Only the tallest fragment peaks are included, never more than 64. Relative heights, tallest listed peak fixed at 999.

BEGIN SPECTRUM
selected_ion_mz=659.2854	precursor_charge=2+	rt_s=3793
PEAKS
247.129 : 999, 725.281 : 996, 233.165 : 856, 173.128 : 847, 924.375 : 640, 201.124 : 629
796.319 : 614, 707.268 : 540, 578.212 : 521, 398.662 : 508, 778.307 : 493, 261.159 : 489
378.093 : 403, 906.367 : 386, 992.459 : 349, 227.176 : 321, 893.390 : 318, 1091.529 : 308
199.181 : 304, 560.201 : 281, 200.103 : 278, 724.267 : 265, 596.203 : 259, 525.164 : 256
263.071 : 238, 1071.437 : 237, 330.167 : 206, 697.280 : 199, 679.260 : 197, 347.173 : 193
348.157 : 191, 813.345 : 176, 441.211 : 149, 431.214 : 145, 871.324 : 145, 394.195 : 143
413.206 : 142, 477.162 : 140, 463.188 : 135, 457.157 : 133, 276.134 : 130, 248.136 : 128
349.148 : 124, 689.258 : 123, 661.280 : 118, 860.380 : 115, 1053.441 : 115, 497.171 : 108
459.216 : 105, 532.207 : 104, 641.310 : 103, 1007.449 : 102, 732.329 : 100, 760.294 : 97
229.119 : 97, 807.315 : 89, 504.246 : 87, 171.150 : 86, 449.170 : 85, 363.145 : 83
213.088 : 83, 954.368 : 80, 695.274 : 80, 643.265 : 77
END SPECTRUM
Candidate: TVM(ox)DDFAQFLD (confidence 0.99)
Calculated monoisotopic mass: 1316.5595 Da; Cleavages seen: 8 of 10; Source protein: Albumin (Alb, P07724); Location: 570-580; Species: Mus musculus; Precursor neutral mass: 1316.556 Da; Specificity: one end was not made by the enzyme; Stretches of unproven order: T1-V2, L10-D11
Marked peaks: a2 173.128, int. AQ 200.103, b2 201.124, y2-18 229.119, int. FL-28 233.165, y2 247.129, int. FL 261.159, int. M(ox)D 263.071, int. QF 276.134, int. FAQ 347.173, b3 348.157, int. M(ox)DD 378.093, y3 394.195, int. DDFA 449.170, b4 463.188, int. VM(ox)DD 477.162, y4-18 504.246, int. M(ox)DDF 525.164, b5-18 560.201, b5 578.212, b6-64 661.280, b6-18 707.268, b6 725.281, b7-18 778.307, b7 796.319, b8-64 860.380, b8-18 906.367, b8 924.375, b9-64 1007.449, b9-18 1053.441, b9 1071.437

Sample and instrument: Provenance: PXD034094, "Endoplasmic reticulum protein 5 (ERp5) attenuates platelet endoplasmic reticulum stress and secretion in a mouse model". The biological material was derived from Mus musculus. Washed mouse platelets stimulated with thrombin (0.5 U/ml, 5 min); releasate and pellet lysed in SDC, reduced, alkylated, trypsin-digested, StageTip cleanup; nanoLC C18 50 cm, 70 min gradient, Orbitrap DDA top-20 HCD. Conditions of this sample: genotype: wild type; material: platelet releasate; treatment: thrombin 0.5 U/ml; time: 5 min; sex: male. For digestion, trypsin was used. The instrument was Q Exactive HF, and the fragmentation method was HCD.